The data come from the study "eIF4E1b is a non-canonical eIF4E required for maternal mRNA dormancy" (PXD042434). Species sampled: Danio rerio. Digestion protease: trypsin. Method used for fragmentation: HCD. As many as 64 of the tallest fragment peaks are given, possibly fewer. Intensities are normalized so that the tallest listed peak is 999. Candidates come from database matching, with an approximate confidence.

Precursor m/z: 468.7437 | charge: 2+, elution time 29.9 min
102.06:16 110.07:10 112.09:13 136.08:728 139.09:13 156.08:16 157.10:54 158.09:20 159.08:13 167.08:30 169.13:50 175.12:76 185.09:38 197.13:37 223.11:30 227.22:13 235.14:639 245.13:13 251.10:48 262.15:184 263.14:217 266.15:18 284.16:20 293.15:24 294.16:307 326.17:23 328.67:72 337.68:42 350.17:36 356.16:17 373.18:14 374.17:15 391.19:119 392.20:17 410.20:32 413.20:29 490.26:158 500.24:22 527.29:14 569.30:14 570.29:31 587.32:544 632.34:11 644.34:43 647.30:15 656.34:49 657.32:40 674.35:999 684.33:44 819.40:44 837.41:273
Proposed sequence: VYSPVESR [99%]
Mods: none
Mass error: +1.7 ppm
Cleavages seen: 7 of 7
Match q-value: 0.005
Species: Danio rerio
Order taken from the database: none
Ion assignments:
E immonium: 102.06
R-NH3 immonium: 112.09
Y immonium: 136.08
SP-CO internal: 157.10
y1-NH3: 158.09
SP-H2O internal: 167.08
PV-CO internal: 169.13
y1: 175.12
SP internal: 185.09
PV internal: 197.13
YS-CO internal: 223.11
a2: 235.14
YS internal: 251.10
y2: 262.15
b2: 263.14
SPV-H2O internal: 266.15
SPV internal: 284.16
y5++: 294.16
PVE internal: 326.17
y6-H2O++: 328.67
y6++: 337.68
b3: 350.17
y3-H2O: 373.18
y3-NH3: 374.17
y3: 391.19
y7-H2O++: 410.20
SPVE internal: 413.20
y4: 490.26
y5-H2O: 569.30
y5-NH3: 570.29
y5: 587.32
y6-H2O: 656.34
b6-H2O: 657.32
y6: 674.35
y7-H2O: 819.40
y7: 837.41